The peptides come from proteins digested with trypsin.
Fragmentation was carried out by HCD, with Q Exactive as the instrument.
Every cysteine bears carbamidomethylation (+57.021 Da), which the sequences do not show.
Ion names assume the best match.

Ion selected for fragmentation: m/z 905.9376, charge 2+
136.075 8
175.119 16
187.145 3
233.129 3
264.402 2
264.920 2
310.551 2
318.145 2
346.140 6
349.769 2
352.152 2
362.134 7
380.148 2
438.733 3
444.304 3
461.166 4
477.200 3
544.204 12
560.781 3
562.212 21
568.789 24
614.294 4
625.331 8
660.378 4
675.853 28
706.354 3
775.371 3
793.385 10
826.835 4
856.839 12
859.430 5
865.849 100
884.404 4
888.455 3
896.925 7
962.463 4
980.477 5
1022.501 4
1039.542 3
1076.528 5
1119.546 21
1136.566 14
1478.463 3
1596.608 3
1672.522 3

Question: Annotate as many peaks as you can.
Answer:
m/z 175.119: y1
m/z 444.304: y3
m/z 660.378: y5
m/z 438.733: y7²⁺
m/z 1136.566: y9
m/z 568.789: y9²⁺
m/z 625.331: y10²⁺
m/z 675.853: y11²⁺
m/z 346.140: b3
m/z 461.166: b4
m/z 562.212: b5
m/z 859.430: y7-NH3
m/z 1022.501: y8-NH3
m/z 1119.546: y9-NH3
m/z 544.204: b5-H2O
m/z 318.145: a3
m/z 896.925: prec-H2O²⁺
m/z 362.134: YDT-H2O internal
m/z 380.148: YDT internal
m/z 477.200: PYSE internal
m/z 136.075: Imm-Y

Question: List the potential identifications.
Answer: (pyro)-QAYDTLPYSESEIRR 99%

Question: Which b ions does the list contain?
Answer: b3, b4 and b5.

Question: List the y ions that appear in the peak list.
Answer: y1, y3, y5, y7, y9, y10 and y11.

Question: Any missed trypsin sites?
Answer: 1, C-terminal to R14.

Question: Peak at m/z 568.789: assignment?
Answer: m/z 568.789 corresponds to y9²⁺, i.e. the last 9 residues (PYSESEIRR), charge 2+.